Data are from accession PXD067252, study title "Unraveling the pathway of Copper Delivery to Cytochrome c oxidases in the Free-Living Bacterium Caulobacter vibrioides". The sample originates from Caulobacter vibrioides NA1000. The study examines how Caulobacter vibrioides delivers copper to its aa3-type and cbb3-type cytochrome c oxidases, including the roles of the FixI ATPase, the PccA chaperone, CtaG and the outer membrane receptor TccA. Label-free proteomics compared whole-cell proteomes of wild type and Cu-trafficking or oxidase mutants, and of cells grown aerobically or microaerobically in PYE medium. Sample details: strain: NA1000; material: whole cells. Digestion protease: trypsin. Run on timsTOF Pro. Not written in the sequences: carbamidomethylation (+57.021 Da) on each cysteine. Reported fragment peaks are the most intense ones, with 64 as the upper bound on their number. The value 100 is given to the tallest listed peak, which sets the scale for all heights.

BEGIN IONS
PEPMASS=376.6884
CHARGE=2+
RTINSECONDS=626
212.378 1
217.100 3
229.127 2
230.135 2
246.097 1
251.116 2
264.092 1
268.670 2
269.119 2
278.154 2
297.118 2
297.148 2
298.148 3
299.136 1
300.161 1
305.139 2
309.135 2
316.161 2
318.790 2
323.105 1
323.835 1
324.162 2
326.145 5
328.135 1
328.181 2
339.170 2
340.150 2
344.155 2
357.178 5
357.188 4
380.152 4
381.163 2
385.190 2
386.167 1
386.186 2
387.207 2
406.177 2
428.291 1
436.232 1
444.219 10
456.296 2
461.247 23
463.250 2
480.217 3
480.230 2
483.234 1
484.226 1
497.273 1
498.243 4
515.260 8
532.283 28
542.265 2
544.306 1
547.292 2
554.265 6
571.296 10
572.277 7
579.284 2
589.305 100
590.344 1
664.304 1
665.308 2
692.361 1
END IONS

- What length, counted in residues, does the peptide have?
  Length: 7 residues.

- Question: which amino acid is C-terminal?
  Arginine, i.e. R.

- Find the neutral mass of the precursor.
  Neutral mass: 751.362 Da; formula: (m/z − 1.00728) × 2.

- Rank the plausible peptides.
  YGASQAR (strong, 95%)

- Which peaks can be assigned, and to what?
  229.127 = y2-NH3 | 344.155 = internal-GASQ | 357.188 = y3-NH3 | 444.219 = y4-NH3 | 461.247 = y4 | 515.260 = y5-NH3 | 532.283 = y5 | 571.296 = y6-H2O | 572.277 = y6-NH3 | 589.305 = y6

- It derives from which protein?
  SalR-family ligand-binding transcriptional regulator (CCNA_02401, A0A0H3CAD0), residues 202 to 208.

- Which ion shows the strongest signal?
  Assignment for m/z 589.305: y6, i.e. the last 6 residues (GASQAR), charge 1+.

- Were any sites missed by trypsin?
  No.

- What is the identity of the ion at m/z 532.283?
  Peak at m/z 532.283, assigned y5: the last 5 residues (ASQAR), charge 1+.